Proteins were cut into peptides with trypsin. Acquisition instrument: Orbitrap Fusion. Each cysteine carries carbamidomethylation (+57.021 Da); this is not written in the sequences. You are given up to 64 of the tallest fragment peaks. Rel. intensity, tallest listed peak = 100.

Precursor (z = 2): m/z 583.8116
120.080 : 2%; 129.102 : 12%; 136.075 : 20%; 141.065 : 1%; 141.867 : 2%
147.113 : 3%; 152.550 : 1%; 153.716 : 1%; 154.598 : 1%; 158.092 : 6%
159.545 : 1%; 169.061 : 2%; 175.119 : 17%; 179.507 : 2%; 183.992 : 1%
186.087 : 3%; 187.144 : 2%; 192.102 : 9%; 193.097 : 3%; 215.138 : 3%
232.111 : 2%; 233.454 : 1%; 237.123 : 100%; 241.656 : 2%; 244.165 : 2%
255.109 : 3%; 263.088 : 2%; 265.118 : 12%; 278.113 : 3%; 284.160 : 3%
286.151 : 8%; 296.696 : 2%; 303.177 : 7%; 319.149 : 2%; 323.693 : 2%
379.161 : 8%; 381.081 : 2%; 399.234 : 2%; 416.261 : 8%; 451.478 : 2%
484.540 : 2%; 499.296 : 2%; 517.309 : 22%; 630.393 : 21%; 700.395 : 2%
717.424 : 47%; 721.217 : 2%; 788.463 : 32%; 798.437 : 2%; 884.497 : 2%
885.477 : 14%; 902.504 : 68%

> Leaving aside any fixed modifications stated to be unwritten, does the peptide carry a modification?
None to report.

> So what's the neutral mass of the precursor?
The neutral mass is 1165.609 Da, from (m/z − 1.00728) × 2.

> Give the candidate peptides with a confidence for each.
TYNASITLQR - secure

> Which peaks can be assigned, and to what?
| m/z | ion |
|---|---|
| 136.08 | immonium Y |
| 158.09 | y1-NH3 |
| 175.12 | y1 |
| 186.09 | int NA |
| 187.14 | int IT-CO |
| 215.14 | int IT |
| 237.12 | a2 |
| 265.12 | b2 |
| 278.11 | int YN |
| 286.15 | y2-NH3 |
| 303.18 | y2 |
| 379.16 | b3 |
| 399.23 | y3-NH3 |
| 416.26 | y3 |
| 499.30 | y4-H2O |
| 517.31 | y4 |
| 630.39 | y5 |
| 700.40 | y6-NH3 |
| 717.42 | y6 |
| 788.46 | y7 |
| 884.50 | y8-H2O |
| 885.48 | y8-NH3 |
| 902.50 | y8 |

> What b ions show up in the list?
b2 and b3.

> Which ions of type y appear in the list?
y1, y2, y3, y4, y5, y6, y7 and y8.

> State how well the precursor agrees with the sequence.
Theoretical m/z = 583.8118, thus error = -0.4 ppm.